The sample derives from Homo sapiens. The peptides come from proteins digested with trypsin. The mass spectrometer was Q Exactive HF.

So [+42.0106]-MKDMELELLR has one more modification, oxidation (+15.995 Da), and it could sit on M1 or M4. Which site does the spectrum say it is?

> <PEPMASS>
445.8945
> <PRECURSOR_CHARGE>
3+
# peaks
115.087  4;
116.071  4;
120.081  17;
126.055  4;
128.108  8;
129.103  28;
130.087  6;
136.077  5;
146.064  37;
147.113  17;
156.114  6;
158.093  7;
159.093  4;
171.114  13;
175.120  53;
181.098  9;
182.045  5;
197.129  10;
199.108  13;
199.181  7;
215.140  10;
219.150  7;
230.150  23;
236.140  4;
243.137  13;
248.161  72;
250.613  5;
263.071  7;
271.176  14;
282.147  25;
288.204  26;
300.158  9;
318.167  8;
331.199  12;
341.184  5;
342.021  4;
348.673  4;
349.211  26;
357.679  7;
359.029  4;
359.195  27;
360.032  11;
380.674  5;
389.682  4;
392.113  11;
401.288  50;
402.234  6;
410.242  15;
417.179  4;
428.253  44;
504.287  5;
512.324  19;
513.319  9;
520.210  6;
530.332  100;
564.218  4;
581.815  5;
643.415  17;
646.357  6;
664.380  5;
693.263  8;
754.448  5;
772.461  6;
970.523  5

Site assignment: M4 ([+42.0106]-MKDM[+15.9949]ELELLR). The modification must be on M4, not on M1, to fit b3 at 417.179 and y9^2 at 581.815.

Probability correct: 90%
Assignments: 175.120 [y1]; 288.204 [y2]; 401.288 [y3]; 530.332 [y4]; 643.415 [y5]; 772.461 [y6]; 581.815 [y9^2]; 417.179 [b3]; 564.218 [b4]; 693.263 [b5]; 158.093 [y1-17]; 271.176 [y2-17]; 512.324 [y4-18]; 754.448 [y6-18]; 970.523 [y8-64]; 146.064 [a1]; 392.113 [int DM[+15.9949]E]; 520.210 [int KDM[+15.9949]E]